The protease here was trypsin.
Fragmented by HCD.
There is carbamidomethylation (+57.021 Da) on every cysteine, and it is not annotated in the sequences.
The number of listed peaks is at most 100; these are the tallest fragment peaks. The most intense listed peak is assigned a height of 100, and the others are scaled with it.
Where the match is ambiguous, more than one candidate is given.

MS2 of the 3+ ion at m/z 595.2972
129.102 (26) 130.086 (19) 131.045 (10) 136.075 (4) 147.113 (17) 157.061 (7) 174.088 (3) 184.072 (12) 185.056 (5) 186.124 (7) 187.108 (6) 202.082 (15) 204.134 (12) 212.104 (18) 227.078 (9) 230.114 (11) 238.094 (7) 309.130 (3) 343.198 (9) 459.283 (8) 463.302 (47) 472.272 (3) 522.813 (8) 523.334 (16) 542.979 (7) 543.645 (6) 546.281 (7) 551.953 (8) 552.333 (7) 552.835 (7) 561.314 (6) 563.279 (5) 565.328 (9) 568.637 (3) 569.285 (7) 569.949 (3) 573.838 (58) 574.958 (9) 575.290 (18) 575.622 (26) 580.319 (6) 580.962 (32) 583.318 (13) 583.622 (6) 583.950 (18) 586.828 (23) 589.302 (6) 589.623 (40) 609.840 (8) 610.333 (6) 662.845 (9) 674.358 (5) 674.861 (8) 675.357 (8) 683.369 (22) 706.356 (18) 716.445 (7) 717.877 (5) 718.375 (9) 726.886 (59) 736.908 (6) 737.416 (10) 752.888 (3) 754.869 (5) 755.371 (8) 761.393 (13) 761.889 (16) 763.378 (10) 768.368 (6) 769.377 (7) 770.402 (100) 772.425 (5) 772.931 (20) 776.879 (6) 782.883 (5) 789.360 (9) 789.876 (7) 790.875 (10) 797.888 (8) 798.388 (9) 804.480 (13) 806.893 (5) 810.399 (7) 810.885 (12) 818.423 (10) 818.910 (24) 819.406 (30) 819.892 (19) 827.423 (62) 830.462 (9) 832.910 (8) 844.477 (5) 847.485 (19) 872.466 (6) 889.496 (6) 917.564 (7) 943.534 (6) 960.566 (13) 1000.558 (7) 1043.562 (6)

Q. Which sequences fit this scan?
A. [Carbamyl]-SNSSFMSRERELLGK
How sure: 99%

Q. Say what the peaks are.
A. 129.102 is y1-H2O, 130.086 is y1-NH3, 131.045 is b1, 147.113 is y1, 186.124 is y2-H2O, 187.108 is y2-NH3, 204.134 is y2, 227.078 is b2-H2O, 551.953 is y14+++, 589.623 is precursor-NH3+++, 609.840 is y10++, 674.358 is y11-H2O++, 674.861 is y11-NH3++, 675.357 is y11-NH3++ M+1, 683.369 is y11++, 717.877 is y12-H2O++, 718.375 is y12-NH3++, 726.886 is y12++, 761.393 is y13-H2O++, 761.889 is y13-NH3++, 770.402 is y13++, 790.875 is b13++, 818.423 is y14-H2O++, 818.910 is y14-NH3++, 819.406 is y14-NH3++ M+1, 827.423 is y14++